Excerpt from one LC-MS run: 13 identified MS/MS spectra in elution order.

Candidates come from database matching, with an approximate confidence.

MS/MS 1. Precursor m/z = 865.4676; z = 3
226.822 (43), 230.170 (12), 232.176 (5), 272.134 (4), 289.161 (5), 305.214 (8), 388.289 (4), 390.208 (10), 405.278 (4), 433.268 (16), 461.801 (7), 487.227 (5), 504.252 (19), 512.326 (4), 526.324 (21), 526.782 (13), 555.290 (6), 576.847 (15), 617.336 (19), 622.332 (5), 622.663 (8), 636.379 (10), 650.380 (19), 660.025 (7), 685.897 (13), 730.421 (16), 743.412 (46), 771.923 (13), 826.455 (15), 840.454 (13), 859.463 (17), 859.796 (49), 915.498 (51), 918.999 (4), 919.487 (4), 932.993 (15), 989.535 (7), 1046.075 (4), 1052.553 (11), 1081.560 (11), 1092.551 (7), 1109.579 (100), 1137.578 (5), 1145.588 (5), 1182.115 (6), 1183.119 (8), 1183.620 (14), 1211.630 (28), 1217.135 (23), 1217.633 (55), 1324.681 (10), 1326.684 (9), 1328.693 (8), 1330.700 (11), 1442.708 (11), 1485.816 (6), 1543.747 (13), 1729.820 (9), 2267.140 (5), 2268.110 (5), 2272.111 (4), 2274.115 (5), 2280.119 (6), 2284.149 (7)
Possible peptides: {"[TMTpro]-QK[TMTpro]GETFADGHGQLLNTNR": "almost certain"}
Annotated peaks:
- y2, 289.16
- y3, 390.21
- y4, 504.25
- y5, 617.34
- y6, 730.42
- y8, 915.50
- y9, 1052.55
- y9(2+), 526.78
- y10, 1109.58
- y10(2+), 555.29
- y13, 1442.71
- y14, 1543.75
- y16, 1729.82
- y17(2+), 1081.56
- b1, 433.27
- b3(2+), 461.80
- b4(2+), 526.32
- b5(2+), 576.85
- b6(2+), 650.38
- b7(2+), 685.90
- b8, 1485.82
- b8(2+), 743.41
- b9(2+), 771.92
- b10(2+), 840.45
- b12(2+), 932.99
- b13(2+), 989.54
- b14(2+), 1046.08
- y2-NH3, 272.13
- y4-NH3, 487.23
- y10-NH3, 1092.55
- a1, 405.28
- precursor-H2O(3+), 859.46
- precursor-NH3(3+), 859.80
- cleaved tag, 305.21

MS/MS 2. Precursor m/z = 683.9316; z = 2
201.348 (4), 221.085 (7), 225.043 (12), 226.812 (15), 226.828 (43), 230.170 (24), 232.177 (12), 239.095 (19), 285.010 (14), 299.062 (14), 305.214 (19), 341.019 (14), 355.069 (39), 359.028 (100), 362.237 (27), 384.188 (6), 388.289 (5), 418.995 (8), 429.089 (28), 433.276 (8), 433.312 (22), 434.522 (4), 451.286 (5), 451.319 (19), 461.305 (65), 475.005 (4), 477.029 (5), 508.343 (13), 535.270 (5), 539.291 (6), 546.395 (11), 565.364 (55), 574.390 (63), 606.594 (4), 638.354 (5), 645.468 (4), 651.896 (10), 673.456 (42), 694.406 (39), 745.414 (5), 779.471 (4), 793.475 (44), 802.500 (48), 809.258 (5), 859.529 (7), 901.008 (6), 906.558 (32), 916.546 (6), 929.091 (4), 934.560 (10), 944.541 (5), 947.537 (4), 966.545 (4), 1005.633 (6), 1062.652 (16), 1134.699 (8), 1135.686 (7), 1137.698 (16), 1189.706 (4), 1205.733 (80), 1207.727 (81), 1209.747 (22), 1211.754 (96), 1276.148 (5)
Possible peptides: {"[TMTpro]-GVIVEGGK[TMTpro]": "almost certain"}
Annotated peaks:
- y1, 451.32
- y2, 508.34
- y3, 565.36
- y4, 694.41
- y5, 793.48
- y6, 906.56
- y7, 1005.63
- b1, 362.24
- b2, 461.31
- b3, 574.39
- b4, 673.46
- b5, 802.50
- b6, 859.53
- b7, 916.55
- a2, 433.31
- a3, 546.40
- a4, 645.47
- cleaved tag, 305.21

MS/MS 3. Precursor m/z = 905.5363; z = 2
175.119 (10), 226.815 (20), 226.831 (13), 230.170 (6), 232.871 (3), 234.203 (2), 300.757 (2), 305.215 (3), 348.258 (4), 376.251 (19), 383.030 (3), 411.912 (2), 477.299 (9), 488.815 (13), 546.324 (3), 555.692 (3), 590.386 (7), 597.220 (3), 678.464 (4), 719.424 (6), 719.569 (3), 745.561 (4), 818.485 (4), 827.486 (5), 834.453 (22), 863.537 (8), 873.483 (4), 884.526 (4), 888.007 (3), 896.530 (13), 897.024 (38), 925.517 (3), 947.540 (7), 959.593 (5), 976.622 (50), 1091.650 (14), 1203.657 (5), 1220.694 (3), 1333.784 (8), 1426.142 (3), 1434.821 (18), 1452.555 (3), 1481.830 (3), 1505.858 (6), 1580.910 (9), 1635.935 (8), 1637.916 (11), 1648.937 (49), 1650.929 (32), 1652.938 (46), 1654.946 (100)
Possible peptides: {"[TMTpro]-ATLEDLGQAK[TMTpro]R": "almost certain"}
Annotated peaks:
- y1, 175.12
- y3, 678.46
- y5, 863.54
- y6, 976.62
- y6(2+), 488.82
- y7, 1091.65
- y7(2+), 546.32
- y8, 1220.69
- y9, 1333.78
- y10, 1434.82
- b1, 376.25
- b2, 477.30
- b3, 590.39
- b4, 719.42
- b5, 834.45
- b6, 947.54
- b9, 1203.66
- b10(2+), 818.49
- y6-NH3, 959.59
- a1, 348.26
- precursor-H2O(2+), 896.53
- precursor-NH3(2+), 897.02
- cleaved tag, 305.22

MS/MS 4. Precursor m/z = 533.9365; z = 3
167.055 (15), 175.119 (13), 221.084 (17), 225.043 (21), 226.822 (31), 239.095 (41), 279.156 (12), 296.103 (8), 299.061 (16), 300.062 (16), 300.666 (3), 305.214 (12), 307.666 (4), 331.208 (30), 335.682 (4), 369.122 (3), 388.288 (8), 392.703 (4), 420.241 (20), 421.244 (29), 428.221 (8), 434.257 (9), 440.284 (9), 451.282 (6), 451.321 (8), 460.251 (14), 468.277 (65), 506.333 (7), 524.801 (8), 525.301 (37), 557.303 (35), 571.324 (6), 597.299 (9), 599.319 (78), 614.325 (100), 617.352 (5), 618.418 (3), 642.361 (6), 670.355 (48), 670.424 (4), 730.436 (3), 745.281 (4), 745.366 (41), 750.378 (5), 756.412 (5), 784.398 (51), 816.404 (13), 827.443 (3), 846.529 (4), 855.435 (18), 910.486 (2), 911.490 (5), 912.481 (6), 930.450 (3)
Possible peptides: {"[TMTpro]-YMANAMGPEGVR": "almost certain"}
Annotated peaks:
- y1, 175.12
- y3, 331.21
- y4, 460.25
- y5, 557.30
- y5(2+), 279.16
- y6, 614.33
- y6(2+), 307.67
- y7, 745.37
- y8, 816.40
- y9, 930.45
- b1, 468.28
- b2, 599.32
- b3, 670.36
- b4, 784.40
- b5, 855.44
- y6-NH3, 597.30
- a1, 440.28
- a2, 571.32
- a3, 642.36
- a5, 827.44
- cleaved tag, 305.21

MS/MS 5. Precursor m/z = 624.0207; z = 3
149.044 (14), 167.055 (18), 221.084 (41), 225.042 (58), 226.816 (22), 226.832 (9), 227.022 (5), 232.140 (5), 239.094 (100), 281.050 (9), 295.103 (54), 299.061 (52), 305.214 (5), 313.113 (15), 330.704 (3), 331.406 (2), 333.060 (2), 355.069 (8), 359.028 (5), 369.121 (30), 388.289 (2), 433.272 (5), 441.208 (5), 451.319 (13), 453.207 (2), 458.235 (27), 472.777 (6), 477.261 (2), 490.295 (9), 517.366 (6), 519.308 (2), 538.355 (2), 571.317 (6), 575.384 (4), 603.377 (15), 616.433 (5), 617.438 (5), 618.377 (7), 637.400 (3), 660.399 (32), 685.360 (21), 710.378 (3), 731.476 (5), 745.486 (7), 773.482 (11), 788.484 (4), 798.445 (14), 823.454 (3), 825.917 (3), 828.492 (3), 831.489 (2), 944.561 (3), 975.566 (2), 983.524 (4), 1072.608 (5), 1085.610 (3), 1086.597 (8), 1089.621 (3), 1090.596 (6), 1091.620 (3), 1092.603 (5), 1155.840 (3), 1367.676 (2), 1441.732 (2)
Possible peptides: {"[TMTpro]-QGLGLNGQINIPEGR": "almost certain"}
Annotated peaks:
- y2, 232.14
- y4, 458.24
- y5, 571.32
- y6, 685.36
- y7, 798.45
- y9, 983.52
- b1, 433.27
- b2, 490.30
- b3, 603.38
- b4, 660.40
- b5, 773.48
- b8, 1072.61
- y4-NH3, 441.21
- a3, 575.38
- a5, 745.49
- cleaved tag, 305.21

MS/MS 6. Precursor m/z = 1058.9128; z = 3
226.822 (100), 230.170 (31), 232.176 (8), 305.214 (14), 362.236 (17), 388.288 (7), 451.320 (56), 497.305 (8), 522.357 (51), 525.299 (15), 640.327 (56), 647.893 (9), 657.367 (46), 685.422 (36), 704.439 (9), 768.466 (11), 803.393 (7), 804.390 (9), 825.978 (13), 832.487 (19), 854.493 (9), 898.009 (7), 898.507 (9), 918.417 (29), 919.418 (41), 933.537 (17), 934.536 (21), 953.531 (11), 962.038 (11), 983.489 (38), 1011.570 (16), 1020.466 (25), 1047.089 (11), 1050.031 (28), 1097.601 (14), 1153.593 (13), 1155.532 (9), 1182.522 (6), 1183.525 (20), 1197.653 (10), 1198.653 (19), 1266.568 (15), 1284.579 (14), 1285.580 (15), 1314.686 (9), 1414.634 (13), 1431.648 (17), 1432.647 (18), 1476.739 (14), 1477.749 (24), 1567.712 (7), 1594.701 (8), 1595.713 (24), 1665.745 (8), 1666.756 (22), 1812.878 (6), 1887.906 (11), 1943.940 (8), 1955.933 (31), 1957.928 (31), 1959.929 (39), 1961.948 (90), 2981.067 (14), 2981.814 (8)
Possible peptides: {"[TMTpro]-IK[TMTpro]SLDELQDGSQVAVPNDPTNLGR": "highly likely"}
Annotated peaks:
- y6, 657.37
- y9, 983.49
- y11, 1153.59
- b6(2+), 647.89
- b7(2+), 704.44
- b8(2+), 768.47
- b9(2+), 825.98
- b10(2+), 854.49
- b11(2+), 898.01
- b12(2+), 962.04
- b13(2+), 1011.57
- b14(2+), 1047.09
- b12-NH3(2+), 953.53
- cleaved tag, 305.21
- b11(2+) iso1, 898.51
Another precursor seems to contribute: [TMTpro]-GYDYDTYTFYAK[TMTpro]/2 at m/z 1058.03, with y1 451.32, y2 522.36, b2 525.30, b3 640.33, y3 685.42, b4 803.39, y4 832.49, b5 918.42, y5 933.54, b7 1182.52, y7 1197.65

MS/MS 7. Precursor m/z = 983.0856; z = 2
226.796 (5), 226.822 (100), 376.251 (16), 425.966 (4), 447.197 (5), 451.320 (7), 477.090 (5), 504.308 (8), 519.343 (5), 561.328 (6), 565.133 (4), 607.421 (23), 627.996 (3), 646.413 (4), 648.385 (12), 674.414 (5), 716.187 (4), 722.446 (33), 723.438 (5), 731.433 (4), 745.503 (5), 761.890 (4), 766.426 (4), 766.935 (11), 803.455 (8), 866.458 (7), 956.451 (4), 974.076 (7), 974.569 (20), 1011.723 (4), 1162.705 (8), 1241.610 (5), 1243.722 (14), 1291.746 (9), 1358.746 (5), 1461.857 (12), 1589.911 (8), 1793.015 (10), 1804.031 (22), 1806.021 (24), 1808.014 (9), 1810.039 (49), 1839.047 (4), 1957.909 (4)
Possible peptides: {"[TMTpro]-AQGIEVLLDDRK[TMTpro]": "almost certain"}
Annotated peaks:
- y1, 451.32
- y2, 607.42
- y3, 722.45
- y7, 1162.71
- y8, 1291.75
- y10, 1461.86
- y10(2+), 731.43
- y11, 1589.91
- b1, 376.25
- b2, 504.31
- b3, 561.33
- b4, 674.41
- b5, 803.46
- b9, 1243.72
- b10, 1358.75
- precursor-H2O(2+), 974.08
- precursor-NH3(2+), 974.57

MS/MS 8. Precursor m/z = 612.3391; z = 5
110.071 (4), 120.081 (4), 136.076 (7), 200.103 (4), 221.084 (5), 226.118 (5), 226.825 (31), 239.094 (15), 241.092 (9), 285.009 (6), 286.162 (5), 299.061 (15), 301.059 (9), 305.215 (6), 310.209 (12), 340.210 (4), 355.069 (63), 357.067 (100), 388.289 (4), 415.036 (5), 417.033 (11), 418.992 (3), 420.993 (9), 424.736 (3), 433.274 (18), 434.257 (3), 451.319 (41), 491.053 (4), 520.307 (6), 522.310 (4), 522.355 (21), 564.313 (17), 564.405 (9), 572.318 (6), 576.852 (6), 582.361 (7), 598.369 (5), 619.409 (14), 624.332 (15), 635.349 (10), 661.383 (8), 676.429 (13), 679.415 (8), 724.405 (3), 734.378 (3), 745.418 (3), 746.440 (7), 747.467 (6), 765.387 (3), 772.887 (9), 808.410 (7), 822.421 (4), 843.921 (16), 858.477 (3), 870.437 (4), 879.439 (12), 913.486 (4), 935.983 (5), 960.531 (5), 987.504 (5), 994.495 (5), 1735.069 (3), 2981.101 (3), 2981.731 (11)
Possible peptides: {"[TMTpro]-QMAESGVTLHADAAALAQLQAGPAK[TMTpro]": "almost certain"}
Annotated peaks:
- y1, 451.32
- y2, 522.36
- y3, 619.41
- y3(2+), 310.21
- y4, 676.43
- y5, 747.47
- b1, 433.27
- b2, 564.31
- b3, 635.35
- b12(2+), 772.89
- b13(2+), 808.41
- b14(2+), 843.92
- b15(2+), 879.44
- b16(2+), 935.98
- b15-H2O(2+), 870.44
- int AGP, 226.12
- H immonium, 110.07
- cleaved tag, 305.22

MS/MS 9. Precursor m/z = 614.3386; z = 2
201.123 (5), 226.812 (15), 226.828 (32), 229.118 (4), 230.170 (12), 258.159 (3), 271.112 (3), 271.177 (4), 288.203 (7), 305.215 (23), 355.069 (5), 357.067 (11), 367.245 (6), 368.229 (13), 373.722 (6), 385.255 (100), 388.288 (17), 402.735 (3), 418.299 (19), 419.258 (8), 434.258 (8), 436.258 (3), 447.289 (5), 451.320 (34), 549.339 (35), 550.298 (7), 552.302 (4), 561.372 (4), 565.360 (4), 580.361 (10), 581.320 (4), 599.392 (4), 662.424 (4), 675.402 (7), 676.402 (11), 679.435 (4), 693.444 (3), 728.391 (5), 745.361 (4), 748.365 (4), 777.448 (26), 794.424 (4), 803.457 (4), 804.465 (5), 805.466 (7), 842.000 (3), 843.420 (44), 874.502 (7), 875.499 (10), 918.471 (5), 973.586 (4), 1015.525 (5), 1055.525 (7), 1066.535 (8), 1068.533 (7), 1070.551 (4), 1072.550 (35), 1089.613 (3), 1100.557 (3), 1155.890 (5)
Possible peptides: {"[TMTpro]-EFFDPLR": "highly likely"}
Annotated peaks:
- y2, 288.20
- y3, 385.26
- y6, 794.42
- b1, 434.26
- b2, 581.32
- b3, 728.39
- b4, 843.42
- y2-NH3, 271.18
- y3-H2O, 367.25
- y3-NH3, 368.23
- cleaved tag, 305.22

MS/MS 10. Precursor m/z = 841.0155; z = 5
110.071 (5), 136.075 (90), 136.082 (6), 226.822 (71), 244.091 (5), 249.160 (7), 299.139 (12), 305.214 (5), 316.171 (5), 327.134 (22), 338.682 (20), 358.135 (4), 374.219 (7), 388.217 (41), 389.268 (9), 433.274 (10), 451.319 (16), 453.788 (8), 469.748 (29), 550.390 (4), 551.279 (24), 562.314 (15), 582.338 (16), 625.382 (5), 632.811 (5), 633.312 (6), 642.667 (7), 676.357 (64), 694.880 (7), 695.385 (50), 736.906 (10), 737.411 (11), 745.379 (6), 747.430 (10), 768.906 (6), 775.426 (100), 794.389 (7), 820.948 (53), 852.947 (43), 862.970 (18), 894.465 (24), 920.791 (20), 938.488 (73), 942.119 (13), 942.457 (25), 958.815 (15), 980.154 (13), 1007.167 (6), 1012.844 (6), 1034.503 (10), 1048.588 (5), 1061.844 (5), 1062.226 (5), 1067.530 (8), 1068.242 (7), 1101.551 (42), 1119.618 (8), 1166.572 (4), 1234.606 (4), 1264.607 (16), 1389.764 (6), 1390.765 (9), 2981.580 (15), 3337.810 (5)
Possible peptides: {"[TMTpro]-QENVYYYITTLNENYHM[Oxidation]PAM[Oxidation]PEGAEEGIRK[TMTpro]": "almost certain"}
Annotated peaks:
- y1, 451.32
- y4(2+), 389.27
- y5(2+), 453.79
- y8(2+), 582.34
- y10, 1389.76
- y10(2+), 695.39
- y11(2+), 768.91
- y13(2+), 852.95
- y22(3+), 942.12
- b1, 433.27
- b2, 562.31
- b3, 676.36
- b4, 775.43
- b5, 938.49
- b6, 1101.55
- b7, 1264.61
- y11-CH4SO(2+), 736.91
- y13-CH4SO(2+), 820.95
- y16-H2O(2+), 1067.53
- a4, 747.43
- int EN, 244.09
- int YY-CO, 299.14
- int YY, 327.13
- int NEN, 358.14
- H immonium, 110.07
- Y immonium, 136.08
- cleaved tag, 305.21
- y11-CH4SO(2+) iso1, 737.41
- y22(3+) iso1, 942.46
- y10 iso1, 1390.77

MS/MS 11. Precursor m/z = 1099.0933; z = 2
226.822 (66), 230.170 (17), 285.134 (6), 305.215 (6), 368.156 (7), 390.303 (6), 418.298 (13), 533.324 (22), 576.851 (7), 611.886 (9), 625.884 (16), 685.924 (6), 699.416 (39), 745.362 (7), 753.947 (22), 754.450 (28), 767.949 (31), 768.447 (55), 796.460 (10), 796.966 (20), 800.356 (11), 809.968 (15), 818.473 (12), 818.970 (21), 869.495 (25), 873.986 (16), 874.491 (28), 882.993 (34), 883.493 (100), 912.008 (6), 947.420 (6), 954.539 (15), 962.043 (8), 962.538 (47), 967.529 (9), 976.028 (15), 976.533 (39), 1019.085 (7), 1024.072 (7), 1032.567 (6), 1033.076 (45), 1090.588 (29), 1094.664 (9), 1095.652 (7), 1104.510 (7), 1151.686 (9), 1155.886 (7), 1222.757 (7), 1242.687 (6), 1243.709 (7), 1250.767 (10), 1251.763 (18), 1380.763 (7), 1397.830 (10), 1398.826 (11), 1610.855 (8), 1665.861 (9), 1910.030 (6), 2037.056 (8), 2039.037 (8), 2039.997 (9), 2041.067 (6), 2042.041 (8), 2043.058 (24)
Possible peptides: {"[TMTpro]-IDK[TMTpro]EGVFHTEWLD": "almost certain"}
Annotated peaks:
- y6, 800.36
- y7, 947.42
- b1, 418.30
- b2, 533.32
- b4, 1094.66
- b5, 1151.69
- b6, 1250.77
- b6(2+), 625.88
- b7, 1397.83
- b7(2+), 699.42
- b8(2+), 767.95
- b9(2+), 818.47
- b10(2+), 882.99
- b11(2+), 976.03
- b12(2+), 1032.57
- b9-NH3(2+), 809.97
- b10-H2O(2+), 873.99
- b10-NH3(2+), 874.49
- b11-NH3(2+), 967.53
- b12-NH3(2+), 1024.07
- a1, 390.30
- a6, 1222.76
- precursor-NH3(2+), 1090.59
- int HTE, 368.16
- cleaved tag, 305.22
- b8(2+) iso1, 768.45
- b9(2+) iso1, 818.97
- b7 iso1, 1398.83

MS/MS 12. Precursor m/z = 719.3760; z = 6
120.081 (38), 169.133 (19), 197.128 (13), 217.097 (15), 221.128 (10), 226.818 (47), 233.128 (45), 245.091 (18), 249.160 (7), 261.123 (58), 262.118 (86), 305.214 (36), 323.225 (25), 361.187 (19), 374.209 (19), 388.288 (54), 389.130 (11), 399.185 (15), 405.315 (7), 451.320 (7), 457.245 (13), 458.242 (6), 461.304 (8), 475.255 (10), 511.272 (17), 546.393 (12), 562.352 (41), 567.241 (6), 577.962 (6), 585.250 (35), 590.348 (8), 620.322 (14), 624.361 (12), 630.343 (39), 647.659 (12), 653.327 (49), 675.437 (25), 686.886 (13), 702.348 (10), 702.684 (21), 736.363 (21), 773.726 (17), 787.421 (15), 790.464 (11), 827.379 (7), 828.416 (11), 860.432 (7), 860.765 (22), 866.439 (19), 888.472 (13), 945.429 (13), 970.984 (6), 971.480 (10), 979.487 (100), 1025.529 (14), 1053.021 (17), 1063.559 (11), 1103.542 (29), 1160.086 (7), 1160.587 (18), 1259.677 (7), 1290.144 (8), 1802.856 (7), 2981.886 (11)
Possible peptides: {"[TMTpro]-FNVPVSDADIEK[TMTpro]LPYITFPEGSEEHTYLHAQR": "highly likely"}
Annotated peaks:
- y3, 374.21
- y4, 511.27
- y5, 624.36
- y6, 787.42
- y7, 888.47
- y8, 1025.53
- y14(2+), 827.38
- b7, 1063.56
- F immonium, 120.08
- cleaved tag, 305.21

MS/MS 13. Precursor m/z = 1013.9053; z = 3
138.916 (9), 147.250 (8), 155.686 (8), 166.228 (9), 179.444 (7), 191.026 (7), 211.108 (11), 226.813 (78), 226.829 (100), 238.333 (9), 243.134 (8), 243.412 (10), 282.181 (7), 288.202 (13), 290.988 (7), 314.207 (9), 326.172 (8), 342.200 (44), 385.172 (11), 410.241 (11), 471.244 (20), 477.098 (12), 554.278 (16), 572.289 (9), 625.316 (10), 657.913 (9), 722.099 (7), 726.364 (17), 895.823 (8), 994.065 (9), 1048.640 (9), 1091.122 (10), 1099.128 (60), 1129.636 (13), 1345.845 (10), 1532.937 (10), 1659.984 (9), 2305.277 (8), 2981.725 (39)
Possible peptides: {"[Acetyl]-SVIETATVPLAQQQADALLNVK[TMTpro]DLR": "highly likely"}
Annotated peaks:
- y2, 288.20
- y6, 1048.64
- y9, 1345.85
- y12, 1659.98
- y15(2+), 994.07
- y17(2+), 1099.13
- b3, 342.20
- b4, 471.24
- b5, 572.29
- b2-H2O, 211.11
- b5-H2O, 554.28
- b6-H2O, 625.32
- b7-H2O, 726.36
- a3, 314.21
- int PLA, 282.18
- int PLAQ, 410.24

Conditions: Cleavage enzyme: trypsin. Which instrument? Orbitrap Fusion Lumos.